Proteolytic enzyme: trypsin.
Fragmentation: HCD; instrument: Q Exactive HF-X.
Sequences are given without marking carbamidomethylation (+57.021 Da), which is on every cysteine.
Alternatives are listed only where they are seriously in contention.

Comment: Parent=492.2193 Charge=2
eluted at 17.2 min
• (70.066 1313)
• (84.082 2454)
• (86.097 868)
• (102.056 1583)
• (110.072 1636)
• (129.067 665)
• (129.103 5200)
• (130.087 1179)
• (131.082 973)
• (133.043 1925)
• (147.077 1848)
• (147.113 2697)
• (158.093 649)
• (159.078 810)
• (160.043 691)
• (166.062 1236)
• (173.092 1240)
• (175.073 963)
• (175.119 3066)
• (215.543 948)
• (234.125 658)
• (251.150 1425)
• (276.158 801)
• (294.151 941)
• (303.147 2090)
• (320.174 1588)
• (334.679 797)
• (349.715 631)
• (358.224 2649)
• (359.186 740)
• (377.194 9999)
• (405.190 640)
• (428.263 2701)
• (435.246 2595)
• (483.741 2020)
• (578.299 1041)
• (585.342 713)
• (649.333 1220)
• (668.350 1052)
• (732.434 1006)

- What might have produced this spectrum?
    SSCAGQVM[+15.9949]K (prob. 99%)

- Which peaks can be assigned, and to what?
  84.08 imm K-NH3, 129.10 y1-H2O, 130.09 y1-NH3, 133.04 imm C(cam), 147.08 a2, 147.11 y1, 175.07 b2, 294.15 y2, 405.19 y7++, 578.30 y5, 585.34 y6-CH4SO, 649.33 y6

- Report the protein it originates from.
  Ferredoxin (petF, D1J717), residues 49 to 57.

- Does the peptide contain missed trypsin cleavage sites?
  None present.